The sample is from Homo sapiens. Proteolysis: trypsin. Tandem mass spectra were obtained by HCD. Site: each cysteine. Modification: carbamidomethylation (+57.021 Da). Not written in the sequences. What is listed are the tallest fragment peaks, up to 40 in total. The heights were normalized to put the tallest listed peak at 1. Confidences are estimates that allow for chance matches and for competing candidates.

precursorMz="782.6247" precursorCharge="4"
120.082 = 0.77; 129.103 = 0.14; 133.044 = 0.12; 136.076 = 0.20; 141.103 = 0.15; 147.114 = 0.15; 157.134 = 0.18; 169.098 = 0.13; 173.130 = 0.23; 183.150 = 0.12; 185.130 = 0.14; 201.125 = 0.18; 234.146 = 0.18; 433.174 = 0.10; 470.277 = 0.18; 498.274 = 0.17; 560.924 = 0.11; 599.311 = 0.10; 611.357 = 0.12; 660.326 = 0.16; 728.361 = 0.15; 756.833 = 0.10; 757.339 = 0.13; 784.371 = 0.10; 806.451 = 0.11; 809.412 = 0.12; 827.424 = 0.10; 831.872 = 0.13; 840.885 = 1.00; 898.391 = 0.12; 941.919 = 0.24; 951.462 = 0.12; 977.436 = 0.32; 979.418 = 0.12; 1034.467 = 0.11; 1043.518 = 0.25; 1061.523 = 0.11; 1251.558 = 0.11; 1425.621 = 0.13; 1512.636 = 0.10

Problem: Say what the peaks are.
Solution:
| m/z | ion |
|---|---|
| 147.11 | y1 +K |
| 234.15 | y2 +S |
| 470.28 | y4 +HV |
| 599.31 | y5 +E |
| 728.36 | y6 +E |
| 1251.56 | y10 |
| 1425.62 | y12 +SS |
| 1512.64 | y13 +S |
| 756.83 | y13 2+ |
| 840.89 | y15 2+ +PA |
| 560.92 | y15 3+ |
| 898.39 | y16 2+ +D |
| 941.92 | y17 2+ +S |
| 977.44 | y18 2+ +A |
| 185.13 | b2 +LA |
| 498.27 | b5 +QNA |
| 611.36 | b6 +L |
| 827.42 | b8 +N[Deamidated]T |
| 1061.52 | b10 +FS |
| 129.10 | y1-H2O |
| 831.87 | y15-H2O 2+ |
| 809.41 | b8-H2O |
| 1043.52 | b10-H2O |
| 157.13 | a2 |
| 141.10 | int(PA-CO) |
| 169.10 | int(PA) |
| 173.13 | int(SI-CO) |
| 201.13 | int(SI) |
| 120.08 | imm(F) |
| 133.04 | imm(C(cam)) |
| 136.08 | imm(Y) |
| 757.34 | y13 2+ M+1 |

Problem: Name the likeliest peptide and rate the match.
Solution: LAQNALN[Deamidated]TFSIASDPASSSSCYLEEHVSK, 90% or LAQN[Deamidated]ALNTFSIASDPASSSSCYLEEHVSK, 5%

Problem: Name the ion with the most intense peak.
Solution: At m/z 840.885 the ion is y15 2+, which denotes the last 15 residues (PASSSSCYLEEHVSK), charge 2+.

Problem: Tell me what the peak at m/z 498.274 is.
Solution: Peak m/z 498.274 -> b5: the first 5 residues (LAQNA), charge 1+.

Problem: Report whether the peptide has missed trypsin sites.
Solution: Zero missed sites.